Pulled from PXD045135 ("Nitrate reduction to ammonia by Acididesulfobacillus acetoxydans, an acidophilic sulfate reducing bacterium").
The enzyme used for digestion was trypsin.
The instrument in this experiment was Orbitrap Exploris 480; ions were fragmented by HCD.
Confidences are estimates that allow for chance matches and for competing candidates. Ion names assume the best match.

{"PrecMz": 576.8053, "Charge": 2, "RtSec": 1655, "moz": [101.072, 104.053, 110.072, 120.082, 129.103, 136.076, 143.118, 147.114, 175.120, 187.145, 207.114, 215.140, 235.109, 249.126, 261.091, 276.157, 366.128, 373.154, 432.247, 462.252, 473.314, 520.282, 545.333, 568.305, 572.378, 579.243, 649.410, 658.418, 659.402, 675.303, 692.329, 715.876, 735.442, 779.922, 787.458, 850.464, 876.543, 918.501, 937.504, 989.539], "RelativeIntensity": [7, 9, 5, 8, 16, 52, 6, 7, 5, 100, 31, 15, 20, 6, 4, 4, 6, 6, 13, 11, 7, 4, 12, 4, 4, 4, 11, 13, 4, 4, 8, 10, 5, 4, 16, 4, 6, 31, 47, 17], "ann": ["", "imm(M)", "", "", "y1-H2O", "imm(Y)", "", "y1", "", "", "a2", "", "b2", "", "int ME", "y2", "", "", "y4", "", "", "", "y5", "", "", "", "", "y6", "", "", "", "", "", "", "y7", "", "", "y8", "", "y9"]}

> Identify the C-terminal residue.
Lysine, i.e. K.

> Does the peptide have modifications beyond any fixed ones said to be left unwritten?
None to report.

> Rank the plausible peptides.
YAMELLGVEK 99%
Likely also present: TISDYVNLVK [z=2] - b2 215.140, y4 473.314, y5 572.378, y6 735.442, y8 937.504